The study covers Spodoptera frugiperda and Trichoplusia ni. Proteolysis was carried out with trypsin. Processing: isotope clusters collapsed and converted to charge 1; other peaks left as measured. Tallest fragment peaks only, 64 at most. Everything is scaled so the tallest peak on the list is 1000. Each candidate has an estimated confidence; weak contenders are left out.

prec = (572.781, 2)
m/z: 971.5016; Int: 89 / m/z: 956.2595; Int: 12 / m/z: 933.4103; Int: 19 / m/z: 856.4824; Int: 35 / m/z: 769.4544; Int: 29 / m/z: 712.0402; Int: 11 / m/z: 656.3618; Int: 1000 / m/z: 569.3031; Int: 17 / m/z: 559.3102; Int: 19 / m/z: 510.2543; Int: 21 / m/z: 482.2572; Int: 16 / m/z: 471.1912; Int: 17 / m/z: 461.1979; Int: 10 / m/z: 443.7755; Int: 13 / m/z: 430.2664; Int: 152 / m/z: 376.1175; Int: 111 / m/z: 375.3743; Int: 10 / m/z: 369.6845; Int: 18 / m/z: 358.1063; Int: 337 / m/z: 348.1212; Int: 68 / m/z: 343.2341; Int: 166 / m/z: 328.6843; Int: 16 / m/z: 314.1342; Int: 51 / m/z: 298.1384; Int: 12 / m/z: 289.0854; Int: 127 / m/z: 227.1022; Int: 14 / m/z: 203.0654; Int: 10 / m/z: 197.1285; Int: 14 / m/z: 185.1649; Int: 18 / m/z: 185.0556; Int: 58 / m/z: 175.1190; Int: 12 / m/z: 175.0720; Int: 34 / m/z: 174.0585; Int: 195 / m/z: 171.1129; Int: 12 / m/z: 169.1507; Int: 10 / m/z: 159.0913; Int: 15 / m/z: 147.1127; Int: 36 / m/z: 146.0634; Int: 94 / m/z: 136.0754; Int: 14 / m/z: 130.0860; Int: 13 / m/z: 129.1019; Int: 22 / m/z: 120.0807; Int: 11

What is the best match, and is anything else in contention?
[+42.0106]-MDSIPESPVK
Conf.: 99%

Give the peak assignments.
129.1019 y1-H2O | 130.0860 y1-NH3 | 146.0634 a1 | 147.1127 y1 | 174.0585 b1 | 175.0720 int DS-CO | 185.0556 int DS-H2O | 197.1285 int PV | 203.0654 int DS | 227.1022 int PE | 289.0854 b2 | 314.1342 int PES | 328.6843 y6++ | 343.2341 y3 | 348.1212 a3 | 358.1063 b3-H2O | 376.1175 b3 | 430.2664 y4 | 471.1912 b4-H2O | 510.2543 int PESPV | 559.3102 y5 | 656.3618 y6 | 856.4824 y8 | 971.5016 y9

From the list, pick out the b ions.
b1, b2 and b3.